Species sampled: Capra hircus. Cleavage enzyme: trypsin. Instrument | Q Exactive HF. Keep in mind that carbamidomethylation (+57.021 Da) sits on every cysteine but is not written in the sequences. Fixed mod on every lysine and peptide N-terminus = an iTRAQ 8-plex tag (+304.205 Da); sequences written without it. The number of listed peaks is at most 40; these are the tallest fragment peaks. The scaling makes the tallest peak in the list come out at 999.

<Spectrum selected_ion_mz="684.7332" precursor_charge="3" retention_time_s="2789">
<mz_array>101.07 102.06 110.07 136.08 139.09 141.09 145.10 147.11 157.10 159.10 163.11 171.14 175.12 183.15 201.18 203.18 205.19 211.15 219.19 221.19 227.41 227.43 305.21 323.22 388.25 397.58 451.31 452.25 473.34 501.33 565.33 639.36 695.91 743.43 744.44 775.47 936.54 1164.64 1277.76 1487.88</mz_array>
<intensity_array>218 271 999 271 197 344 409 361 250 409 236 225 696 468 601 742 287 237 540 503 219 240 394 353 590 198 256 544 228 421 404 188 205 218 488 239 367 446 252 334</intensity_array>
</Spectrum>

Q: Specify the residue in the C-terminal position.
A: It is arginine (R).

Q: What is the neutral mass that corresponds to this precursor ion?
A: By the relation M = (m/z − 1.00728) × 3, M is 2051.178 Da.

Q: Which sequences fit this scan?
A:
1) M(+15.99)LPLLEVAEKER, very high, 99%

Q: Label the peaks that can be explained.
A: immonium E at 102.06; y1 at 175.12; intact tag at 305.21; b1 at 452.25; b2-CH4SO at 501.33; b2 at 565.33; y8²⁺ at 639.36; y9²⁺ at 695.91; y10²⁺ at 744.44; b4 at 775.47; y5 at 936.54; y7 at 1164.64; y8 at 1277.76; y10 at 1487.88

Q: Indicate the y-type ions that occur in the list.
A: y1, y5, y7, y8, y9 and y10.

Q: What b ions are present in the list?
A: b1, b2 and b4.

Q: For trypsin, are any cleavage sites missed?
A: missed=1; after K10.

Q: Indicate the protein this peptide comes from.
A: non-specific serine/threonine protein kinase (HIPK1, A0A8C2RDW3), residues 1125 to 1136 (shared; other genes: 1).